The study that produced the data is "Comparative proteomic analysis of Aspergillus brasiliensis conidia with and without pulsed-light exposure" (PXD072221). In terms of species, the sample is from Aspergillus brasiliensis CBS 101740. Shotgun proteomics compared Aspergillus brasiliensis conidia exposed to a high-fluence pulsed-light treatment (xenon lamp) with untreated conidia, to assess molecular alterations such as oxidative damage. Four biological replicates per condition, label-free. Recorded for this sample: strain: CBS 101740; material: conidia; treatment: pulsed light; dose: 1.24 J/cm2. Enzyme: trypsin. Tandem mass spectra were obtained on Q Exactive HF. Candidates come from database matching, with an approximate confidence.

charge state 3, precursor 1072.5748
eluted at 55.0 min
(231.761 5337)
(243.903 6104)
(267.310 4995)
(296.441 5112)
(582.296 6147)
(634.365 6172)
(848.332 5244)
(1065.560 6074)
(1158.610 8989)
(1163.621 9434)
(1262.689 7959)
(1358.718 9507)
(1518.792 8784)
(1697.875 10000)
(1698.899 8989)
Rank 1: IHNAVVSSQGAVVAANPEISLNQEQQVATIK - 60%
Interpreted peaks:
1158.61	y10
1358.72	y12
1697.88	y15
634.37	b6
1163.62	b12
1262.69	b13
1518.79	b16